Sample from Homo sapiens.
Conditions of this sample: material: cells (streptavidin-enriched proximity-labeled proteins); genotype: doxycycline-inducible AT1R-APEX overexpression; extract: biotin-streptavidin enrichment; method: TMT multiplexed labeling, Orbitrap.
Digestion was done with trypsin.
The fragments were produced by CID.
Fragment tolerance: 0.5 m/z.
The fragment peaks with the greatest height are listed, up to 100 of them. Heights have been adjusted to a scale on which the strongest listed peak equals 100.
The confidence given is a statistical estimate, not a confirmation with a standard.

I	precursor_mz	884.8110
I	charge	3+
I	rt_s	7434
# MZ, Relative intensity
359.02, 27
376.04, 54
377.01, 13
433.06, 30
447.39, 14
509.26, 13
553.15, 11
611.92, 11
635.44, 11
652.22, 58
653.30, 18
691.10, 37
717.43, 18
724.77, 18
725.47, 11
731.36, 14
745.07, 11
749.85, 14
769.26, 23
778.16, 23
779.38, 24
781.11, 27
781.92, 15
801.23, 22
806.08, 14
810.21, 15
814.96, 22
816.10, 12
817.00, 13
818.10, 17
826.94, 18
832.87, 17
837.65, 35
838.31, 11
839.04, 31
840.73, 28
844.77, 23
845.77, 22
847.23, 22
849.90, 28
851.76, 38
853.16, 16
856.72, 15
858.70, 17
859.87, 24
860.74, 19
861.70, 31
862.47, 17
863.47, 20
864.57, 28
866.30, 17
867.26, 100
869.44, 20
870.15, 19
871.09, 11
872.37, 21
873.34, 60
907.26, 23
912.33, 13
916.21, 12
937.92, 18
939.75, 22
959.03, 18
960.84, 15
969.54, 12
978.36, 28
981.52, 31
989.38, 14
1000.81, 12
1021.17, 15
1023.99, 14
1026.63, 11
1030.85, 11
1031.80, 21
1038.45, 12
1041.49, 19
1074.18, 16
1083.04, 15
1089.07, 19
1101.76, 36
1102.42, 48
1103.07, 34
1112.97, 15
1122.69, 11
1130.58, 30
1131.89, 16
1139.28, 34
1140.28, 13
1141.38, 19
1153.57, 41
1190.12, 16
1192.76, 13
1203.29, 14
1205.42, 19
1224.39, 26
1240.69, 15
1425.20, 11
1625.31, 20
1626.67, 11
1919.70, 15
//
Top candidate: [TMT6plex]-EPPVPPATADPFLLAESDEAK[TMT6plex]
P(correct): 99%
Cleavages seen: 10 of 20 | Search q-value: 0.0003 | Organism: Homo sapiens | Measured neutral mass: 2651.411 Da | Residues the ladder does not order: P5-T8, A9-L14, D18-E19
Marked peaks: 359.02 b1; 376.04 y1; 377.01 y1 isotope; 553.15 b3; 652.22 b4; 653.30 b4 isotope; 691.10 y4; 724.77 y11 2+ or b12 2+; 778.16 y5; 818.10 y13 2+; 837.65 b14 2+; 864.57 b15-H2O 2+; 873.34 b15 2+; 907.26 y6; 937.92 b16 2+; 978.36 y7; 981.52 b17 2+; 1000.81 y17 2+; 1103.07 b19 2+; 1139.28 b20 2+